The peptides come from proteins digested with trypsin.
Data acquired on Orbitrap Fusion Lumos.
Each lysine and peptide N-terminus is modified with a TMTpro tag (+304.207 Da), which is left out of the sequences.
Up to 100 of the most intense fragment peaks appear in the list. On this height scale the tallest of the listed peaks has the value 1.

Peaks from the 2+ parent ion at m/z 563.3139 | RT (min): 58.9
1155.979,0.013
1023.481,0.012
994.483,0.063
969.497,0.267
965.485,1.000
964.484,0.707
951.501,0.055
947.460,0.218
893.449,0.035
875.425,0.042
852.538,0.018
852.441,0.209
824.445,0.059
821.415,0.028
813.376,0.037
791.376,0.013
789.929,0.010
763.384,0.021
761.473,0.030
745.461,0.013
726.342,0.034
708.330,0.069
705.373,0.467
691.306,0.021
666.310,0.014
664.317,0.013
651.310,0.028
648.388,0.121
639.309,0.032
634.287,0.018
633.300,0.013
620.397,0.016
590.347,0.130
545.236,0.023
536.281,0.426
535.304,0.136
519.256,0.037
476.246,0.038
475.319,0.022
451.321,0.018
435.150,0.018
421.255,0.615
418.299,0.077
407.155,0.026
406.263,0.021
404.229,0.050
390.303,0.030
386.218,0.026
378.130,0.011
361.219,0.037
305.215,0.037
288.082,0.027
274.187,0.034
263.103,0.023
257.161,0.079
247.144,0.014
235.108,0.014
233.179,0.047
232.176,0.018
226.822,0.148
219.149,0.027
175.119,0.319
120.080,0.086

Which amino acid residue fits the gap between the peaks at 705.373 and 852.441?
Observed 147.068, residue mass 147.068, matched to phenylalanine (F).

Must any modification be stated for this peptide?
No reportable modification.

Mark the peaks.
[(120.080, "Imm-F"), (175.119, "y1"), (219.149, "internal FV-28"), (235.108, "internal DF-28"), (247.144, "internal FV"), (257.161, "y2-17"), (263.103, "internal DF"), (274.187, "y2"), (288.082, "internal GDD"), (305.215, "cleaved tag"), (378.130, "internal DDF"), (390.303, "a1"), (404.229, "y3-17"), (418.299, "b1"), (421.255, "y3"), (435.150, "internal GDDF"), (475.319, "b2"), (519.256, "y4-17"), (536.281, "y4"), (590.347, "b3"), (633.300, "y5-18"), (634.287, "y5-17"), (651.310, "y5"), (691.306, "y6-17"), (705.373, "b4"), (708.330, "y6"), (824.445, "a5"), (852.441, "b5"), (951.501, "b6")]

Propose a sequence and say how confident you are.
LGDDFVR
Probability: 0.99

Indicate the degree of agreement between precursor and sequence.
The error is -1.6 ppm, given a calculated m/z of 563.3148.

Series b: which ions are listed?
b1, b2, b3, b4, b5 and b6.

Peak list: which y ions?
y1, y2, y3, y4, y5 and y6.

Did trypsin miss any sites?
Zero missed sites.